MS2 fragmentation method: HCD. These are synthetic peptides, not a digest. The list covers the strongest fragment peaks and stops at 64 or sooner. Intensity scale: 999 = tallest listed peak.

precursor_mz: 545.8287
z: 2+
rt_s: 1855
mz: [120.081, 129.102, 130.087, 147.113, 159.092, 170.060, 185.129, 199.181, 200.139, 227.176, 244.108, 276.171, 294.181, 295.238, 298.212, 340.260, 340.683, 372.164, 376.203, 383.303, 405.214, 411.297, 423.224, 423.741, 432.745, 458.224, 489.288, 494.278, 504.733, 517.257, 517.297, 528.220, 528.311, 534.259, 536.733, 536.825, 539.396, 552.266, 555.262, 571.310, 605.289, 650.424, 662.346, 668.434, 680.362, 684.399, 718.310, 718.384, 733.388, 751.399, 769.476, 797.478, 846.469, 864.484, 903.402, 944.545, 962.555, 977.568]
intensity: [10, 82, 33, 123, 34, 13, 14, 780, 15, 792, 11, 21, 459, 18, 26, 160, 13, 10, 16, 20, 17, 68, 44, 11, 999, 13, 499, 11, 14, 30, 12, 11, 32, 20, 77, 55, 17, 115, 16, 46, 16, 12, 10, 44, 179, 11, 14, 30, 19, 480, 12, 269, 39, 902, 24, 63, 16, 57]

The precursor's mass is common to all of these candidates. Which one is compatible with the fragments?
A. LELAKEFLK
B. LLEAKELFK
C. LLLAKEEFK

C. Count the b and y ions that match: 5 for A, 10 for B and 19 for C.

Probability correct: 99%
Peak annotations: imm F at 120.08, y1-18 at 129.10, y1-17 at 130.09, y1 at 147.11, internal-LA at 185.13, a2 at 199.18, internal-AK at 200.14, b2 at 227.18, y2-18 at 276.17, y2 at 294.18, internal-LLA at 298.21, b3 at 340.26, y5^2 at 340.68, y6^2 at 376.20, a4 at 383.30, y3-18 at 405.21, b4 at 411.30, y3 at 423.22, y7-18^2 at 423.74, y7^2 at 432.75, internal-AKEE at 458.22, y8^2 at 489.29, y4-18 at 534.26, prec-18^2 at 536.83, b5 at 539.40, y4 at 552.27, b6-18 at 650.42, y5-18 at 662.35, b6 at 668.43, y5 at 680.36, y6-18 at 733.39, y6 at 751.40, b7 at 797.48, y7-18 at 846.47, y7 at 864.48, b8 at 944.55, y8 at 977.57